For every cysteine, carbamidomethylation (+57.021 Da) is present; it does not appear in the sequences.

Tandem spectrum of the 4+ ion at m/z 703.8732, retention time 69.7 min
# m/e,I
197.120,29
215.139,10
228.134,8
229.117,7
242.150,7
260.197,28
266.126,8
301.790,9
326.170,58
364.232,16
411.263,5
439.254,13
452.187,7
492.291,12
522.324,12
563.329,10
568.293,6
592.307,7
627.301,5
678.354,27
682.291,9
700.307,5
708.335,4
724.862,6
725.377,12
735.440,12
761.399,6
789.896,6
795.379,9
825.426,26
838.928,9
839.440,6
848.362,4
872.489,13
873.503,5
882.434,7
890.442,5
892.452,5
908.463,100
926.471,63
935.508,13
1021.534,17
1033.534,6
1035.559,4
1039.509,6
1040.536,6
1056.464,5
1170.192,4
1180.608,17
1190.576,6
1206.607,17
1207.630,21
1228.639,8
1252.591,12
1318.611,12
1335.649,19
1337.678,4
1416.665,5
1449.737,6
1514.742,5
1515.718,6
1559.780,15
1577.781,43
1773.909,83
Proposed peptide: ILHQADFTIPVEIEGNYHNVYVIK
Posterior probability: 99%
Calculated mass: 2811.4596 Da | Precursor error: +1.5 ppm | Explained intensity: 70% | Bond coverage: 16 of 23 | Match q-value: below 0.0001 | Species: Sordaria macrospora | Residues the ladder does not order: I1-H3, E12-I13, G15-N16, N19-V20, Y21-V22, I23-K24
What each peak is:
| m/z | ion |
|---|---|
| 215.139 | int TI |
| 229.117 | int VE |
| 260.197 | y2 |
| 266.126 | int HQ |
| 326.170 | int PVE |
| 364.232 | b3 |
| 439.254 | int IPVE |
| 452.187 | int HQAD |
| 492.291 | b4 |
| 522.324 | y4 |
| 563.329 | b5 |
| 568.293 | int PVEIE |
| 678.354 | b6 |
| 735.440 | y6 |
| 825.426 | b7 |
| 838.928 | y14²⁺ |
| 872.489 | y7 |
| 908.463 | b8-H2O |
| 926.471 | b8 |
| 935.508 | y16-NH3²⁺ |
| 1021.534 | b9-H2O |
| 1035.559 | y8 |
| 1039.509 | b18²⁺ |
| 1206.607 | y10 |
| 1335.649 | y11 |
| 1559.780 | y13-H2O |
| 1577.781 | y13 |
| 1773.909 | y15 |

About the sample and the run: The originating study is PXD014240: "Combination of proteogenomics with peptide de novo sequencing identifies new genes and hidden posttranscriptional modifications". Species of origin: Sordaria macrospora. Sample details: strain: R19027 (wild type); genotype: wild type; genome: PRJNA391581; material: mycelium; time: 7 days; medium: BMM liquid medium; method: trypsin digestion, pH 8. Proteins were subjected to digestion with trypsin.